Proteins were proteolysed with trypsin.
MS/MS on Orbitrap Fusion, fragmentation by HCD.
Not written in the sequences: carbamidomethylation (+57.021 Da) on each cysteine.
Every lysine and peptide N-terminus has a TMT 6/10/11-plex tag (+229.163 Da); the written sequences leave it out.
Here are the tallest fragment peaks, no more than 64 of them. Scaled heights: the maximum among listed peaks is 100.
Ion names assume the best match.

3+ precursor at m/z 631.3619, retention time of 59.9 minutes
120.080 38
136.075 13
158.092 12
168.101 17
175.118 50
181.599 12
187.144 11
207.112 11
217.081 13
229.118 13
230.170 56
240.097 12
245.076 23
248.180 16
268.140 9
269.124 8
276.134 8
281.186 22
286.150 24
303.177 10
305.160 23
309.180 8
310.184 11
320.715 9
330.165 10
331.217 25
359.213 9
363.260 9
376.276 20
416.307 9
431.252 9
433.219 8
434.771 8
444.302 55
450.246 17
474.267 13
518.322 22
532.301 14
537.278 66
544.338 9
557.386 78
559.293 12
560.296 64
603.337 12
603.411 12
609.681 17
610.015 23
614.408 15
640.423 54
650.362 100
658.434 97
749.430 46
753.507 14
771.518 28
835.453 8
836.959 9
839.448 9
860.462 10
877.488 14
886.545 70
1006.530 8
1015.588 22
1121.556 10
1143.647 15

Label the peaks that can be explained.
[(120.080, "imm F"), (158.092, "y1-NH3"), (175.118, "y1"), (217.081, "internal DE-CO"), (229.118, "internal LD"), (230.170, "whole tag"), (245.076, "internal DE"), (276.134, "internal FQ"), (286.150, "y2-NH3"), (303.177, "y2"), (330.165, "internal TLD"), (331.217, "b1"), (416.307, "a2"), (433.219, "y3-NH3"), (444.302, "b2"), (450.246, "y3"), (537.278, "y4"), (557.386, "b3"), (640.423, "b4-H2O"), (650.362, "y5"), (658.434, "b4"), (749.430, "y6"), (753.507, "b5-H2O"), (771.518, "b5"), (860.462, "y7-NH3"), (877.488, "y7"), (886.545, "b6"), (1006.530, "y8"), (1015.588, "b7"), (1121.556, "y9"), (1143.647, "b8")]

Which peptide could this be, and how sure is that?
TLLTLDEQVLSFQR
Reliability: high